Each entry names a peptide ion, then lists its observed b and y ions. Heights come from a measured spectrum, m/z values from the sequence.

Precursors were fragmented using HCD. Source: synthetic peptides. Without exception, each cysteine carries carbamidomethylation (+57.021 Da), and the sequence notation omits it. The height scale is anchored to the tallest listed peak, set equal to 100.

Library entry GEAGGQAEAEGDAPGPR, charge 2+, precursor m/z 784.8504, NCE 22
  175.119 / 2 <y1>
  187.071 / 10 <b2>
  258.108 / 10 <b3>
  272.172 / 5 <y2>
  315.130 / 10 <b4>
  329.193 / 6 <y3>
  372.151 / 10 <b5>
  426.246 / 100 <y4>
  497.283 / 56 <y5>
  500.210 / 41 <b6>
  535.249 / 1 <y11^2+>
  571.247 / 41 <b7>
  599.278 / 11 <y12^2+>
  612.310 / 11 <y6>
  627.789 / 12 <y13^2+>
  656.300 / 38 <y14^2+>
  669.331 / 77 <y7>
  691.818 / 97 <y15^2+>
  700.290 / 43 <b8>
  756.340 / 3 <y16^2+>
  771.327 / 32 <b9>
  798.374 / 59 <y8>
  869.411 / 88 <y9>
  900.369 / 32 <b10>
  957.391 / 7 <b11>
  998.454 / 68 <y10>
  1069.491 / 76 <y11>
  1072.418 / 21 <b12>
  1143.455 / 30 <b13>
  1197.549 / 9 <y12>
  1240.508 / 1 <b14>
  1254.571 / 10 <y13>
  1297.529 / 2 <b15>
  1311.592 / 6 <y14>
  1382.630 / 2 <y15>

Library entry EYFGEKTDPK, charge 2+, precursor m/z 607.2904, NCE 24
  147.113 / 2 <y1>
  244.166 / 100 <y2>
  293.113 / 4 <b2>
  461.237 / 3 <y8^2+>
  542.769 / 2 <y9^2+>
  774.399 / 4 <y7>
  921.468 / 5 <y8>
  970.415 / 75 <b8>

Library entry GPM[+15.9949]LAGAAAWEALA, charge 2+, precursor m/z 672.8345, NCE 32
  155.081 / 2 <b2>
  203.139 / 5 <y2>
  274.176 / 6 <y3>
  302.117 / 14 <b3>
  415.201 / 24 <b4>
  486.238 / 10 <b5>
  543.260 / 29 <b6>
  614.297 / 39 <b7>
  685.334 / 100 <b8>
  756.371 / 8 <b9>
  942.450 / 4 <b10>
  1071.493 / 69 <b11>

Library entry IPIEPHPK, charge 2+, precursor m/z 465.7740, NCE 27
  211.144 / 8 <b2>
  244.166 / 8 <y2>
  381.224 / 1 <y3>
  409.232 / 100 <y7^2+>
  453.271 / 1 <b4>
  478.277 / 9 <y4>
  607.320 / 6 <y5>
  687.382 / 2 <b6>
  720.404 / 10 <y6>
  817.457 / 9 <y7>

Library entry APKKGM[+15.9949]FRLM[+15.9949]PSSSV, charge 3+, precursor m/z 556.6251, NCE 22
  118.086 / 41 <y1>
  169.097 / 1 <b2>
  205.118 / 52 <y2>
  292.150 / 8 <y3>
  476.235 / 18 <y5>
  596.820 / 39 <b10^2+>
  645.346 / 1 <b11^2+>
  688.862 / 32 <b12^2+>
  732.379 / 70 <b13^2+>
  750.389 / 2 <y13^2+>
  775.895 / 100 <b14^2+>
  776.412 / 75 <b7>

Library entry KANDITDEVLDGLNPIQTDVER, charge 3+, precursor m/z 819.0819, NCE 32
  175.119 / 12 <y1>
  304.162 / 4 <y2>
  314.182 / 2 <b3>
  403.230 / 16 <y3>
  429.209 / 5 <b4>
  444.209 / 4 <b8^2+>
  479.254 / 27 <y8^2+>
  493.743 / 5 <b9^2+>
  518.257 / 9 <y4>
  536.275 / 7 <y9^2+>
  542.293 / 10 <b5>
  550.285 / 3 <b10^2+>
  607.799 / 2 <b11^2+>
  619.305 / 23 <y5>
  643.341 / 7 <b6>
  747.363 / 47 <y6>
  758.368 / 10 <b7>
  860.447 / 16 <y7>
  887.411 / 30 <b8>
  957.500 / 100 <y8>
  986.479 / 38 <b9>
  1071.543 / 35 <y9>
  1099.563 / 14 <b10>
  1184.627 / 3 <y10>
  1214.590 / 8 <b11>
  1241.648 / 6 <y11>
  1271.611 / 20 <b12>
  1356.675 / 7 <y12>
  1384.695 / 6 <b13>
  1469.759 / 2 <y13>
  1498.738 / 6 <b14>

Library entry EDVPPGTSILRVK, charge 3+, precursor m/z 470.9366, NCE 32
  147.113 / 6 <y1>
  245.077 / 15 <b2>
  246.181 / 1 <y2>
  344.145 / 1 <b3>
  402.282 / 1 <y3>
  437.279 / 3 <y8^2+>
  485.806 / 47 <y9^2+>
  515.366 / 8 <y4>
  534.332 / 100 <y10^2+>
  628.450 / 2 <y5>
  715.482 / 6 <y6>
  816.530 / 4 <y7>
  873.552 / 10 <y8>
  970.604 / 15 <y9>

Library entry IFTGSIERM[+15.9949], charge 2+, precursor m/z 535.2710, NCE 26
  166.053 / 3 <y1>
  261.160 / 46 <b2>
  322.154 / 3 <y2>
  362.207 / 9 <b3>
  405.195 / 12 <y7^2+>
  451.197 / 8 <y3>
  478.729 / 10 <y8^2+>
  564.281 / 7 <y4>
  651.313 / 10 <y5>
  708.334 / 30 <y6>
  809.382 / 100 <y7>
  904.489 / 2 <b8>
  956.451 / 13 <y8>

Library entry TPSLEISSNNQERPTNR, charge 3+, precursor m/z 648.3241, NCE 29
  175.119 / 3 <y1>
  199.108 / 19 <b2>
  286.140 / 8 <b3>
  322.185 / 2 <y5^2+>
  399.224 / 6 <b4>
  487.262 / 5 <y4>
  507.757 / 2 <y8^2+>
  528.266 / 9 <b5>
  564.779 / 3 <y9^2+>
  608.295 / 16 <y10^2+>
  641.350 / 4 <b6>
  643.363 / 4 <y5>
  651.811 / 77 <y11^2+>
  708.353 / 79 <y12^2+>
  772.874 / 100 <y13^2+>
  829.416 / 46 <y14^2+>
  872.932 / 97 <y15^2+>
  921.459 / 8 <y16^2+>

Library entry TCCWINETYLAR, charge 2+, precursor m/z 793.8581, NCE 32
  175.119 / 20 <y1>
  246.156 / 15 <y2>
  262.086 / 46 <b2>
  359.240 / 13 <y3>
  422.116 / 29 <b3>
  522.303 / 12 <y4>
  608.196 / 7 <b4>
  623.351 / 29 <y5>
  663.319 / 3 <y10^2+>
  721.280 / 2 <b5>
  752.394 / 19 <y6>
  866.437 / 100 <y7>
  979.521 / 68 <y8>
  1165.600 / 46 <y9>
  1325.631 / 53 <y10>

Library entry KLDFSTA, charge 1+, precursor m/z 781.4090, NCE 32
  191.103 / 22 <y2>
  242.186 / 19 <b2>
  278.135 / 19 <y3>
  357.213 / 100 <b3>
  425.203 / 4 <y4>
  504.282 / 59 <b4>
  540.230 / 5 <y5>
  591.314 / 48 <b5>
  653.314 / 6 <y6>
  692.361 / 29 <b6>

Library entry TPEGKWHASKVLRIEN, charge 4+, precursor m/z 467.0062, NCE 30
  133.061 / 82 <y1>
  199.108 / 35 <b2>
  389.560 / 4 <y10^3+>
  418.706 / 6 <b7^2+>
  436.272 / 6 <y7^2+>
  451.586 / 4 <y11^3+>
  454.225 / 4 <b8^2+>
  479.788 / 6 <y8^2+>
  497.612 / 6 <b13^3+>
  513.291 / 37 <y13^3+>
  515.306 / 16 <y9^2+>
  531.289 / 22 <y4>
  535.307 / 8 <b14^3+>
  556.306 / 39 <y14^3+>
  561.788 / 8 <b10^2+>
  578.321 / 33 <b15^3+>
  583.836 / 18 <y10^2+>
  588.657 / 100 <y15^3+>
  644.373 / 47 <y5>
  676.875 / 14 <y11^2+>
  743.441 / 18 <y6>
  769.434 / 27 <y13^2+>
  833.955 / 12 <y14^2+>